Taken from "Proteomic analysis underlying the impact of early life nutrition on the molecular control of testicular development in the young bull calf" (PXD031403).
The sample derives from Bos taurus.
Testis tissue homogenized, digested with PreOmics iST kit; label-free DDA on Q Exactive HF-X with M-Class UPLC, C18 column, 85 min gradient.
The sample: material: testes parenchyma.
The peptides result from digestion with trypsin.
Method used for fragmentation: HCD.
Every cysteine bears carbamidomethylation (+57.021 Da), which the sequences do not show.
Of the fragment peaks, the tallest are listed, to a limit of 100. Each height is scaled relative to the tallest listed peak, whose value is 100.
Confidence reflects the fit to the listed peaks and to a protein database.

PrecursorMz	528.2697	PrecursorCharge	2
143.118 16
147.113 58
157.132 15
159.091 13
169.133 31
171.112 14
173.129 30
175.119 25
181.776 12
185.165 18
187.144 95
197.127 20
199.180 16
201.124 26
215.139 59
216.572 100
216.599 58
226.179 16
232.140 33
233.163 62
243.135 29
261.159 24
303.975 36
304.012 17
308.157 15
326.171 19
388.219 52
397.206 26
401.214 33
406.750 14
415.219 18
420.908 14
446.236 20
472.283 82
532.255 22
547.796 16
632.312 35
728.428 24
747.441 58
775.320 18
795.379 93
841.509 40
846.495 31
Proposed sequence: FIYWVDGR
How sure: very high, 99%
Mods: none
Molecular formula: C52H70N12O12
Error: +1.2 ppm
Share of listed intensity explained: 21%
Cleavages seen: 5 of 7
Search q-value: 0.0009
What each peak is: {"imm(W)": 159.091, "y1": 175.119, "y2": 232.140, "a2": 233.163, "b2": 261.159, "y4": 446.236, "y5": 632.312, "y6": 795.379}